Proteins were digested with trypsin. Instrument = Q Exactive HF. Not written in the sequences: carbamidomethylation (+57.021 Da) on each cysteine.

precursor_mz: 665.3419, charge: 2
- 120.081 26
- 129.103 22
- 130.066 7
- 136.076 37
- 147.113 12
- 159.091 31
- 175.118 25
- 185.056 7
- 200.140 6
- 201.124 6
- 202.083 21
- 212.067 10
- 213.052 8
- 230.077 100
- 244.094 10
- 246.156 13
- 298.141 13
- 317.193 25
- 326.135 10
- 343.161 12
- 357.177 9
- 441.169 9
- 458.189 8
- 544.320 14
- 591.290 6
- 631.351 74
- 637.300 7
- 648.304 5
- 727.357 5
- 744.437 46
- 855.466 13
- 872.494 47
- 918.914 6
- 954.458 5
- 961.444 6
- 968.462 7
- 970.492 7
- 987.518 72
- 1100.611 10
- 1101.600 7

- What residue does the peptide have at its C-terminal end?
  The residue is arginine (R).

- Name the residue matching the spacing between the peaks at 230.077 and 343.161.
  Observed 113.084, residue mass 113.084, matched to leucine or isoleucine (L/I).

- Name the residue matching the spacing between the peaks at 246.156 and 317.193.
  Taking the difference yields 71.037, in agreement with alanine (A), residue mass 71.037.

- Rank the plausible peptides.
  1. DNLDQLSNIAAR	0.99

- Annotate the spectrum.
  175.118  y1 +R
246.156  y2 +A
317.193  y3 +A
544.320  y5 +NI
631.351  y6 +S
744.437  y7 +L
872.494  y8 +Q
987.518  y9 +D
1100.611  y10 +L
230.077  b2 +DN
343.161  b3 +L
458.189  b4 +D
855.466  y8-NH3
970.492  y9-NH3
212.067  b2-H2O
213.052  b2-NH3
326.135  b3-NH3
202.083  a2
201.124  internal LS
244.094  internal DQ
357.177  internal LDQ

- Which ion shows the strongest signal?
  Identity of m/z 230.077: b2 - the first 2 residues (DN), charge 1+.

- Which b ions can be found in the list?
  b2, b3 and b4.

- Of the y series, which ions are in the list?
  y1, y2, y3, y5, y6, y7, y8, y9 and y10.